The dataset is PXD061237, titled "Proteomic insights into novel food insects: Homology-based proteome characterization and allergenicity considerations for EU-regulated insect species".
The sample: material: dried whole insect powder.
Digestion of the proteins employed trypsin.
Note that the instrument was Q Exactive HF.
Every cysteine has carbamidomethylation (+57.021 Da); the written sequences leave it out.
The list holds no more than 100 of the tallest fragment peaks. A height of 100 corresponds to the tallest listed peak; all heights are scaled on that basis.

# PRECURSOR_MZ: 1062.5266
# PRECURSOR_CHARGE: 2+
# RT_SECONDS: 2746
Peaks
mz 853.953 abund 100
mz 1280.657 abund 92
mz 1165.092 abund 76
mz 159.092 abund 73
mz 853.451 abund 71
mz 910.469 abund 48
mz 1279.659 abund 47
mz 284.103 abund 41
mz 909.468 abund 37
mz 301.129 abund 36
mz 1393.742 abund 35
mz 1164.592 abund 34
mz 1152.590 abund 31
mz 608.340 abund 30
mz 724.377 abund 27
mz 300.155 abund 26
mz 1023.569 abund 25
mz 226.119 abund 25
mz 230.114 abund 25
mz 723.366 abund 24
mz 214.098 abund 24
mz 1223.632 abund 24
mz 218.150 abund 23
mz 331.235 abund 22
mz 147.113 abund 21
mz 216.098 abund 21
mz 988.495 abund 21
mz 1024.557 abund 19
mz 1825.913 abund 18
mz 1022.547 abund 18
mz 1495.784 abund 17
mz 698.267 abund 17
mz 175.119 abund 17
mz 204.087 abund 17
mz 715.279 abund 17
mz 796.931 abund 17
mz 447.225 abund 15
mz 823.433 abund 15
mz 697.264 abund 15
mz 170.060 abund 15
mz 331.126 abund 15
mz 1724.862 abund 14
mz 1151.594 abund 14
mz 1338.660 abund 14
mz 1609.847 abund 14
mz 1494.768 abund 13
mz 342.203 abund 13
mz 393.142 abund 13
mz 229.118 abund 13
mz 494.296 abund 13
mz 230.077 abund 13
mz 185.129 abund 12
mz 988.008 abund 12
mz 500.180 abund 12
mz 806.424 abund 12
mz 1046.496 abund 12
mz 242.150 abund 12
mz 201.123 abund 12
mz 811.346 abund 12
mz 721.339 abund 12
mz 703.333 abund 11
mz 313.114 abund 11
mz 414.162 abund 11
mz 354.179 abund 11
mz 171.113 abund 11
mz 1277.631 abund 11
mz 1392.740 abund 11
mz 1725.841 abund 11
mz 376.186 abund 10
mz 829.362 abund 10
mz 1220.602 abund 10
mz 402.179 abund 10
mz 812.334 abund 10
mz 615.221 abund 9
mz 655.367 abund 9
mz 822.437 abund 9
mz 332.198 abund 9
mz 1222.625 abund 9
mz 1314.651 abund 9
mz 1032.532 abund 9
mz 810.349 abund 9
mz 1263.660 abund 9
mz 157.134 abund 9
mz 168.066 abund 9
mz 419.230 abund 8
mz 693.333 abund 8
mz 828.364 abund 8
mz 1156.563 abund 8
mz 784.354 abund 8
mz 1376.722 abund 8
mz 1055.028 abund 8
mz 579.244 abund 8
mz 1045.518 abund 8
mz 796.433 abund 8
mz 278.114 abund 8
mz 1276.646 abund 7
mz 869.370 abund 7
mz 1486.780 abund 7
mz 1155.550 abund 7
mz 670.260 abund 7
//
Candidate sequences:
1) WNTDNTLGAEISVDNYLAK (prob. 99%)
Modifications: none
Molecular formula: C93H142N24O33
Theoretical neutral mass: 2123.0171 Da
Error: +10.1 ppm
Matched intensity: 28%
Bonds covered: 15 of 18
Source protein: Mitochondrial voltage-dependent anion channel (VDAC, M1PVC8)
Order not fixed by the main ion series: W1-N2, D4-T6
Peak identities: y(1) (147.11); Imm-W (159.09); y(2)-NH3 (201.12); y(2) (218.15); internal-LGA (242.15); b(2)-NH3 (284.10); b(2) (301.13); internal-NTD-H2O (313.11); internal-NTD (331.13); y(3) (331.24); internal-DNY (393.14); b(3) (402.18); y(4) (494.30); b(4)-NH3 (500.18); y(5) (608.34); b(6)-NH3 (715.28); y(6) (723.37); y(7) (822.44); b(7)-NH3 (828.36); y(8) (909.47); y(9) (1022.55); y(10) (1151.59); y(11) (1222.63); y(12) (1279.66); y(13) (1392.74)